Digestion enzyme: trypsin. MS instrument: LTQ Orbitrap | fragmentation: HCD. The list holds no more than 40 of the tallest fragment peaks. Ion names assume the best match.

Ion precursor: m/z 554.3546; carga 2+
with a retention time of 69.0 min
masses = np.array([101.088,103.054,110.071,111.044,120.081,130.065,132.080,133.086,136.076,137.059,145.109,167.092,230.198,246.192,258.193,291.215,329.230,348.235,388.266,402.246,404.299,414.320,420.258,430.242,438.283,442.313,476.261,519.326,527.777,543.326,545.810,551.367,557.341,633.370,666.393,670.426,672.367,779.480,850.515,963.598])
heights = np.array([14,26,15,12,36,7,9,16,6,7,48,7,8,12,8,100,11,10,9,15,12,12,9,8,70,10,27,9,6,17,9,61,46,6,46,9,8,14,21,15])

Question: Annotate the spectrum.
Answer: y1+ +K[iTRAQ4plex] (291.215), y2+ +F (438.283), y3+ +L (551.367), y4+ +D (666.393), y5+ +I (779.480), y6+ +A (850.515), b1+ +[iTRAQ4plex]-I (258.193), b2+ +A (329.230), b3+ +I (442.313), b4+ +D (557.341), b5+ +L (670.426), a1+ (230.198), a3+ (414.320), Imm-F (120.081), whole tag (145.109)

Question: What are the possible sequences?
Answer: [iTRAQ4plex]-IAIDLFK[iTRAQ4plex]
Probability: 99%

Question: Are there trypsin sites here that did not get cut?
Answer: Zero.